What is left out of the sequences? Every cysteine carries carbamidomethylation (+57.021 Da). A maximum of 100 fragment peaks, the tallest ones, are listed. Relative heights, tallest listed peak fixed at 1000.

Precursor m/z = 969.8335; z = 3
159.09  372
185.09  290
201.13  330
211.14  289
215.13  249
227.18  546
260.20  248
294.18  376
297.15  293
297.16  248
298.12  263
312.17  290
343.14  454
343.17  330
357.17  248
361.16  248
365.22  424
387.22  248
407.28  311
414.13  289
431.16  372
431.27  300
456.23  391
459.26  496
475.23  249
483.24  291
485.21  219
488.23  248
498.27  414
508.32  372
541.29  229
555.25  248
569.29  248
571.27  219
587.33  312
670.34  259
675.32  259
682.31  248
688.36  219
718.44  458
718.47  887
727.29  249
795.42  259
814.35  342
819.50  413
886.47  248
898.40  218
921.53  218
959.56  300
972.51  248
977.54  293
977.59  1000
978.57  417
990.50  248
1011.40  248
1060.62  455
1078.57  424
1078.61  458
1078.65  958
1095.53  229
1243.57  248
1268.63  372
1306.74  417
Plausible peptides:
1. LLCSITGGTSPAQWEDITGTTPLTFIK [fairly high, 90%]
Modifications: only the fixed ones | Chemical formula: C130H207N31O42S | Intensity explained: 27% | Bonds covered: 10 of 26 | From protein: Ankyrin-3 (ANK3, Q12955) | Taxon: Homo sapiens | Measured neutral mass: 2906.479 Da
What each peak is:
227.18  b2
260.20  y2
431.16  int(WED)
456.23  b4-H2O
483.24  int(PAQW)
508.32  y4
587.33  b5
688.36  b6
718.44  y6
819.50  y7
959.56  y9-H2O
990.50  b10
1060.62  y10-H2O
1078.61  y10
1268.63  b13-H2O
1306.74  y12

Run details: The origin of the sample is Homo sapiens. Tryptic peptides from 4 µg cell lysate, injected onto 2 m monolithic silica C18 capillary column (100 µm i.d.), 8 h gradient at 500 nL/min, TripleTOF 5600. Conditions of this sample: material: induced pluripotent stem cells; strain: 32R1-P32. The sample was digested using trypsin. The experiment used TripleTOF 5600 as its mass spectrometer.